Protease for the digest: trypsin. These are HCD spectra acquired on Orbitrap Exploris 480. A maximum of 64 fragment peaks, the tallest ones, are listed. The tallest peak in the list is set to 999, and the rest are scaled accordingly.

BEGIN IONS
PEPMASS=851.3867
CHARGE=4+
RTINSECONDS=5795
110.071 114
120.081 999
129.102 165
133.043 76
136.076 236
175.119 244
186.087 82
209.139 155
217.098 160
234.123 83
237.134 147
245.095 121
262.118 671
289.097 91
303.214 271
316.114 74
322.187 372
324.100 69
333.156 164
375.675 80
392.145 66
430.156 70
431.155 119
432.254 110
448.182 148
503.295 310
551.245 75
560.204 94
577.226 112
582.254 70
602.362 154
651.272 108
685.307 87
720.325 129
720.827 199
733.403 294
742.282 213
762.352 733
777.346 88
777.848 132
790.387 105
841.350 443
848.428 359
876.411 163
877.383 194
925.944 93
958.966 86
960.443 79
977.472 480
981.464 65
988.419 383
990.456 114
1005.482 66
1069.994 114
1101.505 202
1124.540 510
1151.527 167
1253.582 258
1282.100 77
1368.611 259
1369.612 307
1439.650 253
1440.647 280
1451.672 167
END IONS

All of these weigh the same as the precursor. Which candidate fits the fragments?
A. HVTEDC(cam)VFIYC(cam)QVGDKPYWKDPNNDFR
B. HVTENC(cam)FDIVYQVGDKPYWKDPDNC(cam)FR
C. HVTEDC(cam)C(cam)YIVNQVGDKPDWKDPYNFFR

HVTEDC(cam)VFIYC(cam)QVGDKPYWKDPNNDFR (A). Totals of matched b and y ions: 19 for A, 3 for B and 5 for C.

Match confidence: very strong, 99%
Explained peaks: 175.12 y1 +R | 322.19 y2 +F | 333.16 y5^2+ +NND | 762.35 y6 +P | 877.38 y7 +D | 1005.48 y8 +K | 1451.67 y11 +PYW | 790.39 y12^2+ +K | 876.41 y14^2+ +GD | 925.94 y15^2+ +V | 1069.99 y17^2+ +C(cam)Q | 1151.53 y18^2+ +Y | 237.13 b2 +HV | 582.25 b5 +TED | 742.28 b6 +C(cam) | 841.35 b7 +V | 988.42 b8 +F | 1101.51 b9 +I | 1369.61 b22^2+ | 981.46 y16-NH3^2+ | 209.14 a2 | 289.10 int. C(cam)Q | 324.10 int. YC(cam) | 110.07 imm(H) | 120.08 imm(F) | 133.04 imm(C(cam)) | 136.08 imm(Y)
Likely also present: FNADEFEDMVAEKR [z=2] - 262.12 b2 | 303.21 y2 | 432.25 y3 | 448.18 b4 | 503.30 y4 | 577.23 b5 | 602.36 y5 | 733.40 y6 | 848.43 y7 | 977.47 y8 | 1124.54 y9 | 1253.58 y10 | 1368.61 y11 | 1439.65 y12